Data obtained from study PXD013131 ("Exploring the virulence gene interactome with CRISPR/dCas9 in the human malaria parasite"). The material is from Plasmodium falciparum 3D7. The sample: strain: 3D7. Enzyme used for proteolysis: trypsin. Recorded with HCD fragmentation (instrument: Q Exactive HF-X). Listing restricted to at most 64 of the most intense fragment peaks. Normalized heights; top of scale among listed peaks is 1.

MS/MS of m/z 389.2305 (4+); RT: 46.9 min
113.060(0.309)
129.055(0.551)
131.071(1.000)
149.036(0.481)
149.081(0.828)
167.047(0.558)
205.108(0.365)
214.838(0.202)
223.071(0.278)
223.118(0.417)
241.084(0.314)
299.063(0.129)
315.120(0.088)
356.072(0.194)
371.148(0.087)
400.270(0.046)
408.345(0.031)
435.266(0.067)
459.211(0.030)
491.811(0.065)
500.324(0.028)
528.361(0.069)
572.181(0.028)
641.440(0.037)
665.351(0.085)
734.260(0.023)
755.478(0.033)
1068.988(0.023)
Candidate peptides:
#1 TVEELINNLKKPR (confidence 0.90)
Protein's organism: Plasmodium falciparum
What each peak is: y3 (400.270), y4 (528.361), y5 (641.440), y6 (755.478), y7^2+ (435.266), y8^2+ (491.811), b4 (459.211)